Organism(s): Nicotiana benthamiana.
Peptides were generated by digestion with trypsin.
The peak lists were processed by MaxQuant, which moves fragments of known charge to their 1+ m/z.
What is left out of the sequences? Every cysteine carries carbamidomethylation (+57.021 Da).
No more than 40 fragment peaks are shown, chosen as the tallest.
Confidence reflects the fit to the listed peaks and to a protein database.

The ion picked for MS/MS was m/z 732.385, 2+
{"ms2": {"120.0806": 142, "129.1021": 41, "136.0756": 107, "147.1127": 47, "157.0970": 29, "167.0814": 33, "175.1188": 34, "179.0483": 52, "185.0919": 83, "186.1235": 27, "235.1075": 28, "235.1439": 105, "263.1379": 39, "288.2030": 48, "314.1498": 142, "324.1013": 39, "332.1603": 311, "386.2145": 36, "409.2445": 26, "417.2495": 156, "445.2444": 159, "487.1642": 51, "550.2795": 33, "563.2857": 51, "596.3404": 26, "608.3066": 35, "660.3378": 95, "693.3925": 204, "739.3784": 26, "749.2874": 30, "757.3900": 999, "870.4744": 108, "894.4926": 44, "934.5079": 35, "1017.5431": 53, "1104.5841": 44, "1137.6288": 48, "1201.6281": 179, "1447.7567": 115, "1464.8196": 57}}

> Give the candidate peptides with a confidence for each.
YVPSFLPPPM[Oxidation]ATK
Posterior probability: 99%
Other contenders: none

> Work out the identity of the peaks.
- 147.1127: y1
- 563.2857: y5
- 660.3378: y6
- 757.3900: y7
- 870.4744: y8
- 1017.5431: y9
- 1104.5841: y10
- 1201.6281: y11
- 263.1379: b2
- 129.1021: y1-H2O
- 596.3404: y6-CH4SO
- 693.3925: y7-CH4SO
- 739.3784: y7-H2O
- 1137.6288: y11-CH4SO
- 235.1439: a2
- 157.0970: internal PS-CO
- 167.0814: internal PS-H2O
- 185.0919: internal PS
- 235.1075: internal SF
- 314.1498: internal PSF-H2O
- 332.1603: internal PSF
- 445.2444: internal PSFL
- 120.0806: F immonium
- 136.0756: Y immonium

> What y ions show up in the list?
y1, y5, y6, y7, y8, y9, y10 and y11.

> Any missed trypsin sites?
There are none.

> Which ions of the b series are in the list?
b2.

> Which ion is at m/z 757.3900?
The peak at m/z 757.3900 belongs to y7, i.e. the last 7 residues (PPPMATK), charge 1+.